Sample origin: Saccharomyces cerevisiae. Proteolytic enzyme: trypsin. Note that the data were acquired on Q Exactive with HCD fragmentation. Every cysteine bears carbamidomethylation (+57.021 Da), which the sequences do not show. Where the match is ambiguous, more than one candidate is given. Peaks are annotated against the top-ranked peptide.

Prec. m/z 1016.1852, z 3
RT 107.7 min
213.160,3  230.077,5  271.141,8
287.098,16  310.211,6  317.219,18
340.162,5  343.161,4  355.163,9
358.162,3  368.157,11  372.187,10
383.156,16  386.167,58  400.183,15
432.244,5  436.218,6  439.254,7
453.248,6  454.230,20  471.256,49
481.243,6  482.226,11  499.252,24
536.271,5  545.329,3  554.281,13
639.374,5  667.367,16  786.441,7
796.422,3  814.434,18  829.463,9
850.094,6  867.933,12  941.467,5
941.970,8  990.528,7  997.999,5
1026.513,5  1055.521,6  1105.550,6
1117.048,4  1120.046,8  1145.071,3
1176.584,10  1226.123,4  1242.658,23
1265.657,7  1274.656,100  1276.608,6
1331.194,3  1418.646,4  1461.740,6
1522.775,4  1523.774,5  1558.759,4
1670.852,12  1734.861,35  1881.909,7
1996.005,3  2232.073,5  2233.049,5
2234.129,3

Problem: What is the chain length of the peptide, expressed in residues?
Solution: The peptide is 28 residues long.

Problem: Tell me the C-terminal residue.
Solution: K = lysine.

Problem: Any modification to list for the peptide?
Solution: Yes, record oxidation on M21.

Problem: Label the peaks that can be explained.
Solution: 317.22: y3 | 432.24: y4 | 545.33: y5 | 990.53: y9 | 1105.55: y10 | 1522.78: y14 | 1734.86: y16 | 867.93: y16²⁺ | 1881.91: y17 | 941.47: y17²⁺ | 998.00: y18²⁺ | 1055.52: y19²⁺ | 1120.05: y20²⁺ | 1176.58: y21²⁺ | 1226.12: y22²⁺ | 1274.66: y23²⁺ | 1331.19: y24²⁺ | 271.14: b3 | 386.17: b4 | 499.25: b5 | 1670.85: y16-CH4SO | 368.16: b4-H2O | 481.24: b5-H2O | 482.23: b5-NH3 | 471.26: a5 | 1523.77: p²⁺ | 213.16: internal VL | 230.08: internal ND | 287.10: internal GND | 310.21: internal IPV | 343.16: internal NDI | 358.16: internal LED | 400.18: internal GNDI | 439.25: internal PVLE | 554.28: internal PVLED | 667.37: internal PVLEDL | 941.97: y17²⁺ 13C

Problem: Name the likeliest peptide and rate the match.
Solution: VGNDIPVLEDLFPDTSTKDAM[Oxidation]NLLDGIK
Confidence: 0.99

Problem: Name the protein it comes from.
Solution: 5'-3' exoribonuclease 1 (XRN1, P22147), residues 1068 to 1095.

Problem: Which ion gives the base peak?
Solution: That's y23²⁺ at m/z 1274.656, in other words the last 23 residues (PVLEDLFPDTSTKDAMNLLDGIK), charge 2+.

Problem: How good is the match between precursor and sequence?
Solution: The calculated m/z comes out at 1016.1812, for an error of +4.0 ppm.